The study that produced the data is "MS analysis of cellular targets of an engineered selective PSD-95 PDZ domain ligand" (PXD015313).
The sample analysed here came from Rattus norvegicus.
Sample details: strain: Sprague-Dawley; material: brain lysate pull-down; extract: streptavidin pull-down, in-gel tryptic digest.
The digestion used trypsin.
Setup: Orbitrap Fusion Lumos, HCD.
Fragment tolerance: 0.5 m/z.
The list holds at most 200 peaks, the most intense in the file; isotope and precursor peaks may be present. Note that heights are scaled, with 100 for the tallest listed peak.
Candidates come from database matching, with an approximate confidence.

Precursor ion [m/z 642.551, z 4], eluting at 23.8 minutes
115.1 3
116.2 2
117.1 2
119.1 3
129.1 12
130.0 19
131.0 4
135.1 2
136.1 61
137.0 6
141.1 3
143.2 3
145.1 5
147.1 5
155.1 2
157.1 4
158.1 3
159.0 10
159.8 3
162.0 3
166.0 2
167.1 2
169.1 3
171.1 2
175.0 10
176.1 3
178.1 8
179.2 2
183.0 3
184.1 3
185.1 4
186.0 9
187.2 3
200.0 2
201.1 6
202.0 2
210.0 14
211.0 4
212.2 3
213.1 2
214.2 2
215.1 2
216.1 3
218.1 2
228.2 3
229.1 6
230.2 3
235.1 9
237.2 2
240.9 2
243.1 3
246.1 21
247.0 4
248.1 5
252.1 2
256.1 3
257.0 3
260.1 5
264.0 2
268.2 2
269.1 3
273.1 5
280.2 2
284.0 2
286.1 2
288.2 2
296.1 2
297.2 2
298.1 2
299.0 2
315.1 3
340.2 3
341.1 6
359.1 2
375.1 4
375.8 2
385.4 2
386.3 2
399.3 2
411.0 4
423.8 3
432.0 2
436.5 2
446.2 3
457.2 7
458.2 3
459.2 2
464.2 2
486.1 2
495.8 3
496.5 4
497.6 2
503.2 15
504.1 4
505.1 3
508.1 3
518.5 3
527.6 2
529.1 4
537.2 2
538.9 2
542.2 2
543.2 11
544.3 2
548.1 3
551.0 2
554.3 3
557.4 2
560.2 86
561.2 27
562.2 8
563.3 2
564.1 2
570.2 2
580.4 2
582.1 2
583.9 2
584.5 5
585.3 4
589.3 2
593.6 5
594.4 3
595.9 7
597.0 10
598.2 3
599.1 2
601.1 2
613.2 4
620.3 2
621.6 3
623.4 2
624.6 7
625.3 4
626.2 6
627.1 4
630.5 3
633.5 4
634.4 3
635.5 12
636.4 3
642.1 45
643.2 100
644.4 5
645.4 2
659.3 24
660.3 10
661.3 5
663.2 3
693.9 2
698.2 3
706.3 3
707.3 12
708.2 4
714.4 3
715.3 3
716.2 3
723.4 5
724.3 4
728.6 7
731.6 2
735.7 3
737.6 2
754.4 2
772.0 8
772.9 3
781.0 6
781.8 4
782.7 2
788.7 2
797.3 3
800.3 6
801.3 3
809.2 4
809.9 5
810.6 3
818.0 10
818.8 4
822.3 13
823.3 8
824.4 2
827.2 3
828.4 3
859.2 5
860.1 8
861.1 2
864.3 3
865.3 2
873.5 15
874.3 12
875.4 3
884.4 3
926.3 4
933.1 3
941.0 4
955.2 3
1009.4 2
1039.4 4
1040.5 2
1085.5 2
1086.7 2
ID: NNYRNAH[Carbamidomethyl]SATTWSGQYVGGAEAR
ID confidence: 55%
Could also be: [Carbamidomethyl]-NNYRNAHSATTWSGQYVGGAEAR (5%)
Observed mass: 2566.175 Da
Assignments (first sequence): [(560.2, "y6"), (136.1, "imm. Y"), (561.2, "y6 M+1"), (659.3, "y7"), (246.1, "y2"), (873.5, "b15++"), (503.2, "y5"), (822.3, "y8"), (635.5, "b11-H2O++"), (543.2, "y6-NH3 or b9++"), (175.0, "y1"), (159.0, "imm. W"), (660.3, "y7 M+1"), (772.0, "b13-H2O++"), (823.3, "y8 M+1"), (446.2, "y4"), (1085.5, "b9")]